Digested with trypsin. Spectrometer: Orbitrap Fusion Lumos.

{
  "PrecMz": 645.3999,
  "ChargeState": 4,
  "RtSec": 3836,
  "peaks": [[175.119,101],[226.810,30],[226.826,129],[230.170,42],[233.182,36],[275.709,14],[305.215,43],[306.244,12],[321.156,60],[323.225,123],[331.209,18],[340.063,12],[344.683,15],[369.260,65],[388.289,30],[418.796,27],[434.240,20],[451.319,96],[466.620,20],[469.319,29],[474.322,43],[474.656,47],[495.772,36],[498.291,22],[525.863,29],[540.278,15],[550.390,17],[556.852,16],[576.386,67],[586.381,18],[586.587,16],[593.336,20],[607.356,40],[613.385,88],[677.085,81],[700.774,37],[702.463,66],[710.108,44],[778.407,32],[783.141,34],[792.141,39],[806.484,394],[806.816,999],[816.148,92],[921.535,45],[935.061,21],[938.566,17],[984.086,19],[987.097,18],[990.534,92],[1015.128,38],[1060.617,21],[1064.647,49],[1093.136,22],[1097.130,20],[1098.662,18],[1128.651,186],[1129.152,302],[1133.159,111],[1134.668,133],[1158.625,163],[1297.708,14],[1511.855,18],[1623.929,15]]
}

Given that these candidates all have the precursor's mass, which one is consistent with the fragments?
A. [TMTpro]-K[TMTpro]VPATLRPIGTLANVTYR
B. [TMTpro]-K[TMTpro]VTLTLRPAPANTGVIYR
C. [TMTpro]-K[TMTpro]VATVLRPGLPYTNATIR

[TMTpro]-K[TMTpro]VTLTLRPAPANTGVIYR, labeled B. Totals of matched b and y ions: 4 for A, 16 for B and 4 for C.

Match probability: 99%
Peak labels: 175.119 (y1+), 305.215 (intact tag), 321.156 (y2-NH3+), 369.260 (b1++), 418.796 (b2++), 434.240 (y3-NH3+), 469.319 (b3++), 474.322 (b7+++), 474.656 (b7+++ 13C), 495.772 (y9++), 525.863 (b4++), 540.278 (int. PANTGV), 576.386 (b5++), 586.381 (b11+++), 607.356 (y5+), 677.085 (b14+++), 702.463 (b7-NH3++), 710.108 (b15+++), 921.535 (y17++), 990.534 (y9+), 1015.128 (b14++), 1158.625 (y11+), 1297.708 (y12-NH3+), 1623.929 (y15-H2O+)